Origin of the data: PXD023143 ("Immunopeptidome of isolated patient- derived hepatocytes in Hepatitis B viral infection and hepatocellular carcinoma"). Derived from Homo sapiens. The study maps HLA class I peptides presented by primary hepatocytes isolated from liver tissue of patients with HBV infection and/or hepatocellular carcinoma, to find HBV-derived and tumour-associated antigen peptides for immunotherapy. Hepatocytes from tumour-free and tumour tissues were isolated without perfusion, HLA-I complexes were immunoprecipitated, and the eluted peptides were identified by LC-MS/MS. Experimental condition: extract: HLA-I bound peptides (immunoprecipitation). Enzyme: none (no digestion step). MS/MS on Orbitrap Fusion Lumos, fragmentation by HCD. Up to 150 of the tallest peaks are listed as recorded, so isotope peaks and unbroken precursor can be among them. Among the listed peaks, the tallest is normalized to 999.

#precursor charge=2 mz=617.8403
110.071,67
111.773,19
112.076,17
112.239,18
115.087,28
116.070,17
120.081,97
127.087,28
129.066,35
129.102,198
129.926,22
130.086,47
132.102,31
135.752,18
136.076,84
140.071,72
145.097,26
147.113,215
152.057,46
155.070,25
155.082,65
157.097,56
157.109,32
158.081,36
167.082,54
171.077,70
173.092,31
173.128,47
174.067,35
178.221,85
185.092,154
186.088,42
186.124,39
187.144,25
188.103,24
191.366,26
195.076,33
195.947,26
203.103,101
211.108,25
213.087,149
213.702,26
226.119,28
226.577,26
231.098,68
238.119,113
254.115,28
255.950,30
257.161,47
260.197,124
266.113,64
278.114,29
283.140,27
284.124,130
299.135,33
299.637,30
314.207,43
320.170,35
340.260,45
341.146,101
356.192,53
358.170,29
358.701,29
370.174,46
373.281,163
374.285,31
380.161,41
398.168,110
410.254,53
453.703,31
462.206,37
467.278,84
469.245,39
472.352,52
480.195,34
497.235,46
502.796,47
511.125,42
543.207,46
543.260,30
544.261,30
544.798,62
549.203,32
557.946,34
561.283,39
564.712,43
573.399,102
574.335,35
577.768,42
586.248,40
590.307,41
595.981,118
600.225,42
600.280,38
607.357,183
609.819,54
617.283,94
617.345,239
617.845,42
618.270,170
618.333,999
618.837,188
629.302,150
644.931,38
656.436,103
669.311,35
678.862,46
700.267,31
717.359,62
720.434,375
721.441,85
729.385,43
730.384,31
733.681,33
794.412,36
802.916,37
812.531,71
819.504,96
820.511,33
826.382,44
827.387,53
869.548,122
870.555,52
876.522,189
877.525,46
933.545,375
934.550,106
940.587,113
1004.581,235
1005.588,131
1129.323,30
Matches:
* ETAGGVM(ox)TVLIK	0.99
Modified residues: oxidation on M7 | Molecular formula: C53H95N13O18S | Calculated monoisotopic mass: 1233.6639 Da | Matched intensity: 43% | Bonds covered: 10 of 11 | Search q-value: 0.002 | From protein: Heat shock cognate 71 kDa protein (HSPA8, P11142) | Protein's organism: Homo sapiens | Residues the ladder does not order: E1-T2
Identified fragments:
  720.434 y6
  933.545 y9
  1004.581 y10
  147.113 y1
  129.102 y1-18
  876.522 y8
  373.281 y3
  213.087 b2-18
  1005.588 y10 isotope
  284.124 b3-18
  260.197 y2
  869.548 y9-64
  940.587 y10-64
  398.168 b5-18
  934.550 y9 isotope
  656.436 y6-64
  573.399 y5
  341.146 b4-18
  203.103 a2
  819.504 y7
  721.441 y6 isotope
  467.278 y9^2+
  231.098 b2
  155.082 int. TA-18
  157.097 int. GV
  410.254 y7^2+
  472.352 y4
  870.555 y9-64 isotope
  130.086 y1-17
  502.796 y10^2+
  497.235 b6-18
  877.525 y8 isotope
  314.207 int. TVL
  186.088 int. AGG
  129.066 int. AG
  820.511 y7 isotope
  374.285 y3 isotope
  173.092 int. TA
  145.097 int. TA-28